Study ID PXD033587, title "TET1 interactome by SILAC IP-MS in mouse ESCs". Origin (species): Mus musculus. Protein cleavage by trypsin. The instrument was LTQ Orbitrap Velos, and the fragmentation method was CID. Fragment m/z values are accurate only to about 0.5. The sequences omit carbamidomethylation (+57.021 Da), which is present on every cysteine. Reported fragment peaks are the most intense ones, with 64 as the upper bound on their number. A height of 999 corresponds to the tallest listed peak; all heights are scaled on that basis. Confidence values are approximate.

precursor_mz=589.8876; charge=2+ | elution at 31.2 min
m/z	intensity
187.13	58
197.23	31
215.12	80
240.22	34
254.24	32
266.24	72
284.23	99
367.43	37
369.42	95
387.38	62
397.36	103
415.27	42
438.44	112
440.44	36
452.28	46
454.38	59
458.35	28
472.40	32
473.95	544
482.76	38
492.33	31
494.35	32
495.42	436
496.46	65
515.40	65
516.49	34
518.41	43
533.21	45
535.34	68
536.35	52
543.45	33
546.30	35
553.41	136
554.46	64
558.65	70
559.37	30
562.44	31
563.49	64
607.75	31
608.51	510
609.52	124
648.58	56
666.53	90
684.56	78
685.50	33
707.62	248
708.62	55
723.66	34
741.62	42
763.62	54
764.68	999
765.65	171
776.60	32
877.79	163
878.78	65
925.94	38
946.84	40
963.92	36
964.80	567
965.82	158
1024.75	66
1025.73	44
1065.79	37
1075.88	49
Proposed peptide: LTSLGVIGALVK[+8.0142]
Conf.: 0.99
Mods: a heavy SILAC label on K12
Theoretical neutral mass: 1177.7526 Da
Precursor error: +6.9 ppm
Matched intensity: 79%
Cleavages seen: 11 of 11
Species: Mus musculus
Order taken from the database: none
Peak labels:
764.68 y8
964.80 y10
473.95 y10-H2O++
608.51 y6
495.42 y5
707.62 y7
765.65 y8 13C
877.79 y9
965.82 y10 13C
553.41 b6-H2O
609.52 y6 13C
438.44 y4
397.36 b4-H2O
284.23 b3-H2O
666.53 b7-H2O
215.12 b2
684.56 b7
1024.75 b11
878.78 y9 13C
496.46 y5 13C
554.46 b6-H2O 13C
387.38 a4
454.38 b5-H2O
708.62 y7 13C
1025.73 b11 13C
741.62 b8
1065.79 y11
367.43 y3
543.45 a6
685.50 b7 13C
472.40 b5
254.24 y2
197.23 b2-H2O